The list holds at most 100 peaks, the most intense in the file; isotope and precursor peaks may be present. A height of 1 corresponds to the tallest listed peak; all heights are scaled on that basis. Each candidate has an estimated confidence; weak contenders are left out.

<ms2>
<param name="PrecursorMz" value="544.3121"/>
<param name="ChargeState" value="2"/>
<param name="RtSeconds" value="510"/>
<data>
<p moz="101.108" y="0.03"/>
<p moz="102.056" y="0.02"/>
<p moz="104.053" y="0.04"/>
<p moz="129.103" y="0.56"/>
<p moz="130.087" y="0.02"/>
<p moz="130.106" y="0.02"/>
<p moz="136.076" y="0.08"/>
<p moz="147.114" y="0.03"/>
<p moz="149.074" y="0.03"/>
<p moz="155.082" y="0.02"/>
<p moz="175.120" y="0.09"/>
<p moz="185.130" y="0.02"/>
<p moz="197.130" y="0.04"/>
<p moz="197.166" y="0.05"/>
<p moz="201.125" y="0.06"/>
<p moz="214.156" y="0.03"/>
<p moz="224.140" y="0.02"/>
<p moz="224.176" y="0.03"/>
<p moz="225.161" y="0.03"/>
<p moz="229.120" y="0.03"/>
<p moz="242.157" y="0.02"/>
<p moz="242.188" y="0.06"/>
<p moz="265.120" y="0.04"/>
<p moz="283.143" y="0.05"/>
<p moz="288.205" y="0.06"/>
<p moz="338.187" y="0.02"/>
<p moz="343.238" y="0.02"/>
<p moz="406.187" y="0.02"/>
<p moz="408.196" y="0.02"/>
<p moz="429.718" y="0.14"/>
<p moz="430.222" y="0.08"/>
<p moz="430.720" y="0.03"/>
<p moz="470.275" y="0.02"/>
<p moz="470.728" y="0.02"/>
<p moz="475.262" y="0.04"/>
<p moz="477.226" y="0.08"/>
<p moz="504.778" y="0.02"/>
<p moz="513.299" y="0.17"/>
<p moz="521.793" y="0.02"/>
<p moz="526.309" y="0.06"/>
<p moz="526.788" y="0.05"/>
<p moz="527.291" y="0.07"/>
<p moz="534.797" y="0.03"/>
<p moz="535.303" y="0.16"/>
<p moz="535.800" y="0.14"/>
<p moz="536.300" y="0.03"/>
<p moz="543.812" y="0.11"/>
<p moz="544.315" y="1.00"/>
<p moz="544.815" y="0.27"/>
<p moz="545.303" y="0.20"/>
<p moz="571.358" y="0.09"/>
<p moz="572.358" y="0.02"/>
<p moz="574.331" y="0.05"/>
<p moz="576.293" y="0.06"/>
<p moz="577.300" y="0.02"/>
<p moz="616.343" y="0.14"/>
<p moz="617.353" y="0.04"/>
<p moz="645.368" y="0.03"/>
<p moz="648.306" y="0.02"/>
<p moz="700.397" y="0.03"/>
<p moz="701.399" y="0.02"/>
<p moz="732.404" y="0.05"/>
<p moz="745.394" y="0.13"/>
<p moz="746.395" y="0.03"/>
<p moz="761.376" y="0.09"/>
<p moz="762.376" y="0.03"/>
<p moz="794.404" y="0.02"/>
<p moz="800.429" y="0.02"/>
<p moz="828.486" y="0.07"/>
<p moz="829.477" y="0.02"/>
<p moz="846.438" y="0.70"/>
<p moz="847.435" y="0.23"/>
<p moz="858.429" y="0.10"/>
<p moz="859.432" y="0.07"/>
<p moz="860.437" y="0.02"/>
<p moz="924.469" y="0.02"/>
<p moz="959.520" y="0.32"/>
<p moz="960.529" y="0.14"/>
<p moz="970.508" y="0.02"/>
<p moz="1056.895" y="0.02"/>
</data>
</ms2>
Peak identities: 175.12 = y1 +R; 288.21 = y2 +L; 616.34 = y5 +AQE; 745.39 = y6 +E; 846.44 = y7 +T; 959.52 = y8 +L; 242.19 = b2 +KL; 343.24 = b3 +T; 800.43 = b7; 527.29 = y4-H2O; 224.18 = b2-H2O; 225.16 = b2-NH3; 101.11 = a1; 535.30 = p-H2O²⁺; 544.32 = p²⁺; 102.06 = immonium E; 535.80 = p-H2O²⁺ isotope; 536.30 = p-H2O²⁺ 2nd isotope; 544.82 = p²⁺ isotope; 746.40 = y6 isotope; 847.44 = y7 isotope; 960.53 = y8 isotope
Possible identities:
#1 KLTEAQELR (prob. 99%)
Theoretical neutral mass: 1086.6033 Da; Matched intensity: 54%; Bonds covered: 6 of 8; Protein's organism: Acididesulfobacillus acetoxydans; Order not shown by the fragments: A5-E7

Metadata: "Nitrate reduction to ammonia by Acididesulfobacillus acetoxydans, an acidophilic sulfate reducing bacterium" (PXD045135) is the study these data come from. Species sampled: Acididesulfobacillus acetoxydans. Sample details: strain: DSM 29876; material: cells; medium: anoxic basal medium with glycerol and yeast extract; time: mid-exponential phase; treatment: nitrate as electron acceptor (20 mM nitrate). Enzyme: trypsin. The peptide ions were fragmented by HCD; the mass spectrometer was Orbitrap Exploris 480.